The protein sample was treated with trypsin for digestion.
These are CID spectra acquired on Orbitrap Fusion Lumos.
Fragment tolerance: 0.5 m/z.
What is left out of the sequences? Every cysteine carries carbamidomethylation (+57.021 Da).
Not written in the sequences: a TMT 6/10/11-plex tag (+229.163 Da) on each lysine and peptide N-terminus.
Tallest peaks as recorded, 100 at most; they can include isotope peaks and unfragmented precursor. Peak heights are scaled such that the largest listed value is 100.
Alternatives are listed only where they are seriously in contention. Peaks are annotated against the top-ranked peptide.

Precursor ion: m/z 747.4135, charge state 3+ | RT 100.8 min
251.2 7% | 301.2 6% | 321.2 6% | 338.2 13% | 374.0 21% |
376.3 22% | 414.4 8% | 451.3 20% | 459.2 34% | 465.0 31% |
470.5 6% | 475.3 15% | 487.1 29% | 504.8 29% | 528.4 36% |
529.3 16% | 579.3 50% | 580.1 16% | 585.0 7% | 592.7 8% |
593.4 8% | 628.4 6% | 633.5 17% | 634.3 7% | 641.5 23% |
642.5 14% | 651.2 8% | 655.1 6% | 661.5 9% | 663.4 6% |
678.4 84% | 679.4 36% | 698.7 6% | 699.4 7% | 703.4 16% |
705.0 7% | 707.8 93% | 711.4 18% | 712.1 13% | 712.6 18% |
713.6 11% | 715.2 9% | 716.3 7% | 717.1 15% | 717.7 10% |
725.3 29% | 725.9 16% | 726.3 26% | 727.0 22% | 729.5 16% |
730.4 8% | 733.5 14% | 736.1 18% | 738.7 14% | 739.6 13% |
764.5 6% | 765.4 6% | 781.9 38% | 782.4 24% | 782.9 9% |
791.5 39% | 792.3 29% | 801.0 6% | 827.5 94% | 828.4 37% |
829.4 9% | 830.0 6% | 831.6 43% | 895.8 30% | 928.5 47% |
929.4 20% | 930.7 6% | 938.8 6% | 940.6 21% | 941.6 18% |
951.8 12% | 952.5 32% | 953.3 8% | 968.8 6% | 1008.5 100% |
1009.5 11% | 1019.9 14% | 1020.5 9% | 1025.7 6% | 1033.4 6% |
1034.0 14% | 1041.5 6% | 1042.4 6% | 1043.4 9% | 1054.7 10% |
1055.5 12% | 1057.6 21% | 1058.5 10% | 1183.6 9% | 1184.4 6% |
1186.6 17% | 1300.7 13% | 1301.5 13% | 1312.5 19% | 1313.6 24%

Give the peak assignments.
301.2,b1
338.2,y2
451.3,y3
465.0,y7++
528.4,b4
529.3,b4 isotope
579.3,y4
580.1,y4 isotope
585.0,y9-H2O++
641.5,b5
651.2,y10++
678.4,y5
679.4,y5 isotope
707.8,y11++
712.6,b6
725.3,b12++
781.9,b13++
791.5,y6
827.5,b7
828.4,b7 isotope
831.6,b14++
895.8,b15++
928.5,y7
929.4,y7 isotope
940.6,b8
952.5,b16++
1034.0,b17++
1054.7,b9
1057.6,y8
1058.5,y8 isotope
1183.6,b10
1184.4,b10 isotope
1186.6,y9
1300.7,y10

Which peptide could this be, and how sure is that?
- AAGVLADLNEEHLVQLYR, probability 0.99

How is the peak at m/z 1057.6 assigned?
The ion at m/z 1057.6 is y8, corresponding to the last 8 residues (EHLVQLYR), charge 1+.